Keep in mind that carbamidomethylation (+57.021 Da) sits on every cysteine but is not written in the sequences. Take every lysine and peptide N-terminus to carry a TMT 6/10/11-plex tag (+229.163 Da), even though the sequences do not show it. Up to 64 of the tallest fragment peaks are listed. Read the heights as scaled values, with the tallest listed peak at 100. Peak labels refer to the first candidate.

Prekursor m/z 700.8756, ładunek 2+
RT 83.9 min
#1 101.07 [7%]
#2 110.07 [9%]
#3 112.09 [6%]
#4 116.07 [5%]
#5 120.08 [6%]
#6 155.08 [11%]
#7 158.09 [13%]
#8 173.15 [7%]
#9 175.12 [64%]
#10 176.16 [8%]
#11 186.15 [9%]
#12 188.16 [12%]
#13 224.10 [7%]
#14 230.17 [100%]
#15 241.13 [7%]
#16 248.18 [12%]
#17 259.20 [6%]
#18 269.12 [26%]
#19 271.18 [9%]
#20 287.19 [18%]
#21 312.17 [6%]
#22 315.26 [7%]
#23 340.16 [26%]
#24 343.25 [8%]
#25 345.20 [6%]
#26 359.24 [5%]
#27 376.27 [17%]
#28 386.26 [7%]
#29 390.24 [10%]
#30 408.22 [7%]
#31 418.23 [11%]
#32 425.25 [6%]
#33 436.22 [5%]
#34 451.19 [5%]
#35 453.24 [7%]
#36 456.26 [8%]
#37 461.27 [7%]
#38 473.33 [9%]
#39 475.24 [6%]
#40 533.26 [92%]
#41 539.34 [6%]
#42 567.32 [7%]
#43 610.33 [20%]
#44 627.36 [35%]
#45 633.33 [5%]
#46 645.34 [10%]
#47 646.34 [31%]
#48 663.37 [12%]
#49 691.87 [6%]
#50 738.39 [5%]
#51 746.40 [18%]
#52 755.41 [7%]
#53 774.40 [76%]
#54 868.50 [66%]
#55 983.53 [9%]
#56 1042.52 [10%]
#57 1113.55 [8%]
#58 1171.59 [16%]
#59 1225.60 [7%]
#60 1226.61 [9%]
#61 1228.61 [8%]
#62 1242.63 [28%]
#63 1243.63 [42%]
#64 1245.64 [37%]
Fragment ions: immonium Q at 101.07, immonium R-NH3 at 112.09, PG internal at 155.08, y1-NH3 at 158.09, y1 at 175.12, whole tag at 230.17, a1 at 259.20, PGN internal at 269.12, y2-NH3 at 271.18, b1 at 287.19, PGNA internal at 340.16, y3 at 359.24, a2 at 390.24, b2 at 418.23, PGNAL internal at 453.24, y4-NH3 at 456.26, b3 at 533.26, y6-NH3 at 610.33, y6 at 627.36, b4 at 646.34, p-H2O^2 at 691.87, y7-NH3 at 738.39, a5 at 746.40, y7 at 755.41, b5 at 774.40, y8 at 868.50, y9 at 983.53, b8 at 1042.52, b9 at 1113.55
Peptide candidates:
- GMDLQPGNALR (99%)
Chemical formula: C56[13C]4H102N17[15N]O18S; Calculated mass: 1399.7445 Da; Precursor error: -5.6 ppm; Intensity explained: 66%; Cleavages seen: 8 of 10; Source protein: Leucine-rich repeat-containing protein 47 (Lrrc47, Q505F5); Location: 342-352; Precursor neutral mass: 1399.737 Da

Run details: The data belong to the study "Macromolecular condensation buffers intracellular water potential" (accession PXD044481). Organism of origin: Mus musculus. Experimental condition: material: primary lung fibroblasts; tmt channels: control, hypoosmotic, hyperosmotic, low temperature, high temperature (duplicates) mixed in one run. Protein digestion was performed with trypsin. Tandem mass spectra were obtained on Q Exactive by means of HCD fragmentation.